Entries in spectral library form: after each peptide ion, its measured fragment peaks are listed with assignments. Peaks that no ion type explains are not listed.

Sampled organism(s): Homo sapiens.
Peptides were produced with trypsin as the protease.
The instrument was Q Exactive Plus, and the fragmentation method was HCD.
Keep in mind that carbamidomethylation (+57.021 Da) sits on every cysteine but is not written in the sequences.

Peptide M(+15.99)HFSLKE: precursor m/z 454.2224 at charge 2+
102.0554 28 imm E
110.0717 100 imm H
120.0810 68 imm F
130.0501 25 y(1)-18
148.0606 64 y(1)
221.1048 67 b(2)-64
276.1566 52 y(2)
285.1025 65 b(2)
368.1706 20 b(3)-64
380.7026 19 y(6)^2+
422.2230 20 parent-64^2+
432.1694 41 b(3)
476.2764 17 y(4)
501.1957 30 b(4)-18
519.2017 34 b(4)
614.2716 21 b(5)-18
623.3406 33 y(5)
ID confidence: 99%

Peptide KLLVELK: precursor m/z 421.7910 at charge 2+
102.0553 4 imm E
129.1025 100 y(1)-18
130.0865 20 y(1)-17
147.1129 30 y(1)
224.1762 3 b(2)-18
225.1596 7 b(2)-17
242.1862 7 b(2)
260.1970 27 y(2)
326.2447 4 internal LLV
342.2027 17 internal LVE
371.2292 11 y(3)-18
389.2392 9 y(3)
413.2757 5 parent-17^2+
455.2869 10 internal LLVE
488.3080 10 y(4)
583.3824 4 b(5)
601.3929 27 y(5)
714.4760 21 y(6)
ID confidence: 99%

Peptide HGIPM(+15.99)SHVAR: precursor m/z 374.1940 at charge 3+
110.0716 100 imm H
112.0872 2 imm R-17
143.1180 17 internal GI-28
158.0926 2 y(1)-17
167.0928 4 a(2)
171.1129 4 internal GI
175.1191 15 y(1)
195.0878 22 b(2)
197.1036 3 internal SH-28
203.1158 4 b(4)^2+
209.1405 3 internal HV-28
225.0986 4 internal SH
229.1298 3 y(2)-17
237.1349 2 internal HV
241.6453 15 y(4)^2+
245.0955 4 internal PM(+15.99)
246.1562 16 y(2)
276.1562 5 y(5)-18^2+
280.1769 4 a(3)
285.1618 6 y(5)^2+
290.1612 13 b(3)-18
308.1718 39 b(3)
324.1660 2 internal SHV
326.6823 2 y(6)-64^2+
328.1973 2 y(3)-17
332.1276 2 internal PM(+15.99)S
345.2247 30 y(3)
352.8617 9 parent-64^3+
358.6789 2 y(6)^2+
388.6798 1 b(7)^2+
398.2004 3 y(7)-18^2+
407.2057 18 y(7)^2+
465.2553 2 y(4)-17
482.2838 14 y(4)
488.2630 3 b(5)-64
551.3062 4 y(5)-18
552.2651 1 b(5)
569.3160 20 y(5)
575.2941 3 b(6)-64
652.3533 10 y(6)-64
716.3514 2 y(6)
749.4051 12 y(7)-64
813.4046 4 y(7)
ID confidence: 99%

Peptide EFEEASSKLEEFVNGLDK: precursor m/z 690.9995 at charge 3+
102.0553 35 a(1)
120.0810 100 imm F
129.1024 51 y(1)-18
130.0863 17 y(1)-17
147.1129 30 y(1)
216.1341 10 internal SK
243.1337 6 internal LE
249.1233 44 a(2)
259.1081 14 b(2)-18
262.1400 14 y(2)
277.1179 13 b(2)
388.1492 12 b(3)-18
432.2471 12 y(4)
529.2610 6 y(5)-17
546.2880 23 y(5)
645.3563 15 y(6)
646.3513 9 y(11)^2+
733.3762 8 y(13)^2+
768.8972 9 y(14)^2+
792.4209 17 y(7)
833.4109 5 y(15)^2+
897.9365 6 y(16)^2+
921.4704 15 y(8)
1050.5131 18 y(9)
1163.5923 17 y(10)
ID confidence: 99%

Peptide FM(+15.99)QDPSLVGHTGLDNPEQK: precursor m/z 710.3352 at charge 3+
101.0714 20 imm Q
102.0552 8 imm E
110.0715 39 imm H
120.0809 63 imm F
129.1023 100 y(1)-18
130.0863 21 y(1)-17
147.1128 24 y(1)
231.1137 13 b(2)-64
257.1601 9 y(2)-18
258.1438 16 y(2)-17
275.1714 13 y(2)
286.1398 10 internal GLD
295.1113 18 b(2)
298.1754 8 internal PSL
355.1595 8 internal PEQ
391.1268 8 internal M(+15.99)QD
501.2663 14 y(4)
538.1944 5 b(4)
598.2906 7 y(11)^2+
615.3089 15 y(5)
787.4000 6 y(15)-18^2+
787.8962 8 y(15)-17^2+
796.4052 19 y(15)^2+
900.4395 14 y(8)
909.4314 8 y(17)-17^2+
1001.4931 13 y(9)
1195.5647 18 y(11)
ID confidence: 99%

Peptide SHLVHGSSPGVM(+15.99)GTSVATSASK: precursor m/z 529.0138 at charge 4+
110.0716 31 imm H
129.1023 38 y(1)-18
130.0862 10 y(1)-17
147.1128 13 y(1)
225.0982 42 b(2)
234.1451 23 y(2)
242.1127 12 internal SPG
287.6579 17 b(5)^2+
305.1818 13 y(3)
316.1691 9 b(6)^2+
338.1822 26 b(3)
392.2142 24 y(4)
394.1960 18 b(8)-18^2+
403.2001 21 b(8)^2+
437.2523 12 b(4)
480.2382 100 b(10)^2+
493.2614 37 y(5)
546.2922 11 y(6)-18
564.2987 78 y(6)
574.3103 14 b(5)
603.2897 12 b(12)^2+
663.3672 29 y(7)
718.3605 9 b(7)
750.3966 42 y(8)
787.3843 16 b(8)-18
805.3931 22 b(8)
890.4626 10 y(10)-18
908.4680 20 y(10)
959.4694 38 b(10)
1058.5366 10 b(11)
ID confidence: 99%